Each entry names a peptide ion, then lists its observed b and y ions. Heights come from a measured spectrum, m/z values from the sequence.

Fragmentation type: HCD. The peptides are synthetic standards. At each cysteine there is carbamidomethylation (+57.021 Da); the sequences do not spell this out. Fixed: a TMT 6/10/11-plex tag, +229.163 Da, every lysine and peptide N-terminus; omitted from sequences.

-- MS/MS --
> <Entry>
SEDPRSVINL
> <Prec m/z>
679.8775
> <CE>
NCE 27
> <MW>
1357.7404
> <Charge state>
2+
# Product m/z	I(rel)	assignment
446.245	1	b2
557.309	1	b8^2
561.272	100	b3
614.330	2	b9^2
798.483	83	y7

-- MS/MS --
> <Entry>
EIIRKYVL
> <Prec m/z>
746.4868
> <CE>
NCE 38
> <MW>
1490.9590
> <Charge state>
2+
# Product m/z	I(rel)	assignment
231.170	11	y2
359.213	91	b1
472.297	43	b2
510.842	12	y6^2
549.874	35	b5^2
567.384	96	y7^2
585.381	29	b3
631.405	90	b6^2
680.939	100	b7^2
741.482	39	b4
751.492	53	y4
907.593	12	y5
1020.677	17	y6
1133.761	29	y7

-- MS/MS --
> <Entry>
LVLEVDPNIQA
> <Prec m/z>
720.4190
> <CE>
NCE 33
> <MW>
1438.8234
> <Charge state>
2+
# Product m/z	I(rel)	assignment
218.114	15	y2
343.254	6	b1
442.323	8	b2
542.293	5	y5
555.407	9	b3
684.449	27	b4
783.518	21	b5
898.545	100	b6
1109.640	33	b8
1222.724	8	b9

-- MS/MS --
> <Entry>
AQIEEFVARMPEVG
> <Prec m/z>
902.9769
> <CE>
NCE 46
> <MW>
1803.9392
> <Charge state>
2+
# Product m/z	I(rel)	assignment
175.108	4	y2
301.207	91	b1
304.150	3	y3
401.203	19	y4
429.266	100	b2
532.244	3	y5
542.350	34	b3
671.393	42	b4
688.345	5	y6
759.382	6	y7
800.435	75	b5
947.504	29	b6
1005.519	6	y9
1046.572	7	b7
1117.609	6	b8
1134.561	4	y10
1263.604	2	y11
1376.688	2	y12

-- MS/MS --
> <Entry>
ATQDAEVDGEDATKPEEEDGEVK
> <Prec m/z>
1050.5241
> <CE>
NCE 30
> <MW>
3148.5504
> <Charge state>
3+
# Product m/z	I(rel)	assignment
301.207	8	b1
376.276	17	y1
402.255	7	b2
475.344	11	y2
530.314	4	b3
630.811	5	y9^2
645.341	37	b4
661.408	71	y4
716.378	4	b5
776.435	13	y5
809.440	14	y10^2
845.420	17	b6
859.964	8	y11^2
895.483	63	y12^2
905.478	8	y6
944.489	22	b7
945.478	79	b14^2
952.996	11	y13^2
1017.518	6	y14^2
1046.028	100	y15^2
1058.526	10	b16^2
1059.516	59	b8
1103.542	22	y16^2
1123.047	9	b17^2
1153.076	16	y17^2
1187.569	11	b18^2
1217.597	7	y18^2
1245.082	69	b19^2
1245.580	61	b10
1253.116	30	y19^2
1260.616	49	y9
1338.114	10	b21^2
1360.607	30	b11
1387.648	8	b22^2
1425.182	9	y22^2